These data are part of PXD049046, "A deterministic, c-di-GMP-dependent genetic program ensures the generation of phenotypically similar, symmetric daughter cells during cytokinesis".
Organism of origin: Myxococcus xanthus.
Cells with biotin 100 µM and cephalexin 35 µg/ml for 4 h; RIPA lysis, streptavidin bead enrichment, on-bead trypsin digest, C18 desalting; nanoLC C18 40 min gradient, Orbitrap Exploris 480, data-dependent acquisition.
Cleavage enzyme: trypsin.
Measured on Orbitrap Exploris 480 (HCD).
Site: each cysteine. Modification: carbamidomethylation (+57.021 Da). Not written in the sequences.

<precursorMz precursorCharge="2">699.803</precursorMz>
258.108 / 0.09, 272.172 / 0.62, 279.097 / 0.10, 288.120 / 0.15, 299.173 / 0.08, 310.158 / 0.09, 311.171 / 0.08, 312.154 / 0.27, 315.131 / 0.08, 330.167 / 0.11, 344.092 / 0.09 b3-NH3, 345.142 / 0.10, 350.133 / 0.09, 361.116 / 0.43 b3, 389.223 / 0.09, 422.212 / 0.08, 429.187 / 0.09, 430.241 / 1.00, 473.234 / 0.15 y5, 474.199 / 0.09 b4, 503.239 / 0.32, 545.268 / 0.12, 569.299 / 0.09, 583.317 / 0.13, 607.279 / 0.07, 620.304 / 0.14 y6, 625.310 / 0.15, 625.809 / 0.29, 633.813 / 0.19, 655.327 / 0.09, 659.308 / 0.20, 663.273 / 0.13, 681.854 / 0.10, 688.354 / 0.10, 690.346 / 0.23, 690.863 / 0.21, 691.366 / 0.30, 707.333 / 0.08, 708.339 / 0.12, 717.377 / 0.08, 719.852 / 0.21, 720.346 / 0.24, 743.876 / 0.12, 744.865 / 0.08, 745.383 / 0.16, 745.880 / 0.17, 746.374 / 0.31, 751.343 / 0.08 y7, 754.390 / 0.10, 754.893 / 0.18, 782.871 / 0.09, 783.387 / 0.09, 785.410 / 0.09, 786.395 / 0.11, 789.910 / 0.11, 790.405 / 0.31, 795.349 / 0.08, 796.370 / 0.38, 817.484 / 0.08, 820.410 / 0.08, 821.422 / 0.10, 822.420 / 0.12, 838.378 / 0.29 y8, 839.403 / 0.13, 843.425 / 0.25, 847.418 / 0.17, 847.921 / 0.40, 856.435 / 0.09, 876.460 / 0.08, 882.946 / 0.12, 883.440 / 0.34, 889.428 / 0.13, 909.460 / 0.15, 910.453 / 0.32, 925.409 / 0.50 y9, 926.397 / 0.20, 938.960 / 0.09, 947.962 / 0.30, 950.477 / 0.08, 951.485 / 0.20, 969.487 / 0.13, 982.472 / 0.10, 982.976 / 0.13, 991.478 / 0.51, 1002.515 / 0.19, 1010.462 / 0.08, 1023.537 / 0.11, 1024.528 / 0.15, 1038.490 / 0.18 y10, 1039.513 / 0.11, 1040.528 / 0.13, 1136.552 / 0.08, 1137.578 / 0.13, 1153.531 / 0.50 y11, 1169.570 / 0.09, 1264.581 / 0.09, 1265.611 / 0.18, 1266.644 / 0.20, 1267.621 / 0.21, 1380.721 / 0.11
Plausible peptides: {"NMDLSSMFGGDPK": 0.90}
PTMs: none
Monoisotopic mass: 1397.5955 Da
Intensity explained: 14%
Backbone bonds with an ion: 7 of 12
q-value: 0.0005
Taxon: Myxococcus xanthus
Stretches of unproven order: N1-M2, G9-K13
Further peaks fit a co-eluting peptide: LSEADAQIENLLHNDPASR [z=3] - b3 330.17, y4 430.24, y5 545.27, y6 659.31, y7 796.37